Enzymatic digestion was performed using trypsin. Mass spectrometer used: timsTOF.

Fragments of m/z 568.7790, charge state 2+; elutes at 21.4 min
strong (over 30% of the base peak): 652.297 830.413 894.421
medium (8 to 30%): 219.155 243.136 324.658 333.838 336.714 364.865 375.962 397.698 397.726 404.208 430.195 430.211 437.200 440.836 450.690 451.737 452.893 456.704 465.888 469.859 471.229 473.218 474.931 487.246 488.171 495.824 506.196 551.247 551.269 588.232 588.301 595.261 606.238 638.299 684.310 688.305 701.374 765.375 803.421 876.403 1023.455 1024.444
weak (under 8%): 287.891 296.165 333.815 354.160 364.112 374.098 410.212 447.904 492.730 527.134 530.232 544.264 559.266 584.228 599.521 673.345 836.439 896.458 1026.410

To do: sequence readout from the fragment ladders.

Precursor (2+) at m/z 568.7790: neutral mass 1135.543 Da.

y ladder (C-terminus first), start = water + proton (19.018):
y 404.208: +385.190 = unidentified residues
y 551.247: +147.039 = M(+15.99)
y 652.297: +101.050 = T
y 765.375: +113.078 = L/I
y 894.421: +129.046 = E
y 1023.455: +129.034 = E
What remains between the final y ion and the whole peptide (MH+)? 113.10 = L/I

Combined: LEELTM[Oxidation]<gap 385.190>. These steps give only the mass of each gap. I and L are not distinguished.

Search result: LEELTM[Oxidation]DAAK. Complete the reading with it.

- DAAK: calculated 385.196, observed 385.190
The peptide's calculated mass is 1135.543 Da.

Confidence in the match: high, 99%
Identified fragments:
b2: 243.14
b3-H2O: 354.16
y4: 404.21
y5-CH4SO: 487.25
y5: 551.25
y6-CH4SO: 588.30
y6: 652.30
y7: 765.38
y8-H2O: 876.40
y8: 894.42
y9: 1023.46